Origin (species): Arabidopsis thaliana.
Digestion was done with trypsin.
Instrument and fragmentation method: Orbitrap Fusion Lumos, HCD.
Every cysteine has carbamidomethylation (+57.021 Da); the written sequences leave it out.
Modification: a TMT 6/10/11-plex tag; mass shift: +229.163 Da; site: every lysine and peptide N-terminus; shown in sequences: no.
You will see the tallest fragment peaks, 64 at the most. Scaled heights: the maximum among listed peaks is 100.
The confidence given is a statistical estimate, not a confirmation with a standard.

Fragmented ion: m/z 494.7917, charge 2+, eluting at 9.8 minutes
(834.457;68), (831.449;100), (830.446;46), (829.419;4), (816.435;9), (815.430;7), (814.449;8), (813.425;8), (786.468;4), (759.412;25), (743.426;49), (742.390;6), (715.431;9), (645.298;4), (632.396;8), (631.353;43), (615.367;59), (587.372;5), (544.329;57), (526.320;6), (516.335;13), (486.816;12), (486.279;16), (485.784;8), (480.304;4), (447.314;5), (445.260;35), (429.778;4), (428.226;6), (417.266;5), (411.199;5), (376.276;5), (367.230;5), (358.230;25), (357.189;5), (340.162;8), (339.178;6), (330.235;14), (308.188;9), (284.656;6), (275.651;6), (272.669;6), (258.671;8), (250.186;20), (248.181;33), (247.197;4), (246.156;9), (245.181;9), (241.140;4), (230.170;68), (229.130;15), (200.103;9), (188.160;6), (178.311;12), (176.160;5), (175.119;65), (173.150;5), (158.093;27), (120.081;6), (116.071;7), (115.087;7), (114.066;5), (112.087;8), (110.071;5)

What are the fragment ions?
m/z 175.119: y1 +R
m/z 246.156: y2 +A
m/z 631.353: y6
m/z 358.230: b1 +Q
m/z 445.260: b2 +S
m/z 544.329: b3 +V
m/z 615.367: b4 +A
m/z 743.426: b5 +Q
m/z 158.093: y1-NH3
m/z 229.130: y2-NH3
m/z 357.189: y3-NH3
m/z 526.320: b3-H2O
m/z 330.235: a1
m/z 417.266: a2
m/z 516.335: a3
m/z 587.372: a4
m/z 715.431: a5
m/z 485.784: precursor-H2O 2+
m/z 486.279: precursor-NH3 2+
m/z 200.103: internal AQ
m/z 112.087: imm(R-NH3)
m/z 230.170: whole tag

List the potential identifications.
  QSVAQAR [0.99]